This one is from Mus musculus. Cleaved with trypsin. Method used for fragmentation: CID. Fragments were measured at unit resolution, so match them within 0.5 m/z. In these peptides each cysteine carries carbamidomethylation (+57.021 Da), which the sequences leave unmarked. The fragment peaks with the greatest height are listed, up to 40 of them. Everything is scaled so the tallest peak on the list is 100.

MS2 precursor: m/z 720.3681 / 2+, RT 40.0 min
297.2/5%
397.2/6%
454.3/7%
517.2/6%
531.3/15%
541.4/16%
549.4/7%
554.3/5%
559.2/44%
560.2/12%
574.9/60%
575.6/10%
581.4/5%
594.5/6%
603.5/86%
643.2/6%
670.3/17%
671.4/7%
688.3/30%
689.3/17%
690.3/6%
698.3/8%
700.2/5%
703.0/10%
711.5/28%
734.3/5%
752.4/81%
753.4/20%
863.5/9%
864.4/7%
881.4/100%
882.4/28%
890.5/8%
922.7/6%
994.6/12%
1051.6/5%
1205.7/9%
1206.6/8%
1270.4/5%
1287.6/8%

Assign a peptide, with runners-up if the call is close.
AYGPGIEPTGNMVK(+6)
Conf.: 0.99
Next best: -

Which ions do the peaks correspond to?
[(531.3, "a6"), (541.4, "b6-H2O"), (554.3, "y5"), (559.2, "b6"), (560.2, "b6 13C"), (574.9, "y11^2"), (594.5, "y12-H2O^2"), (603.5, "y12^2"), (670.3, "b7-H2O"), (671.4, "b7-H2O 13C"), (688.3, "b7"), (689.3, "b7 13C"), (711.5, "prec-H2O^2"), (734.3, "y7-H2O"), (752.4, "y7"), (753.4, "y7 13C"), (863.5, "y8-H2O"), (881.4, "y8"), (882.4, "y8 13C"), (994.6, "y9"), (1051.6, "y10"), (1205.7, "y12"), (1206.6, "y12 13C"), (1287.6, "b13")]

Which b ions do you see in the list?
b6, b7 and b13.

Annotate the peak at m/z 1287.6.
The ion b13 accounts for m/z 1287.6: the first 13 residues (AYGPGIEPTGNMV), charge 1+.

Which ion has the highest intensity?
The signal at m/z 881.4 is annotated y8: the last 8 residues (EPTGNMVK), charge 1+.